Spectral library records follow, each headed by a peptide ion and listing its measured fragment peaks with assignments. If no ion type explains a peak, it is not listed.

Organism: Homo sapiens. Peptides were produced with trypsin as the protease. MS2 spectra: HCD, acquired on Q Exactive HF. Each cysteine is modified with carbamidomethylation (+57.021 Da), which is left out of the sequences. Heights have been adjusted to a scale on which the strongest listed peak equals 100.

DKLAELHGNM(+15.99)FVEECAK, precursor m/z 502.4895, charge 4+
147.113 = 21 (y1)
201.123 = 22 (y2-NH3)
218.149 = 17 (y2)
226.119 = 25 (b2-H2O)
244.130 = 16 (b2)
339.202 = 16 (b3-H2O)
357.213 = 14 (b3)
378.181 = 33 (y3)
401.112 = 15 (int EEC-H2O)
419.124 = 13 (int EEC)
481.242 = 20 (b9-NH3^2)
489.214 = 13 (y4-H2O)
489.753 = 100 (b9^2)
507.220 = 20 (y4)
563.272 = 45 (b10^2)
618.253 = 36 (y5-H2O)
636.265 = 92 (y5)
735.340 = 26 (y6)
Confidence: confident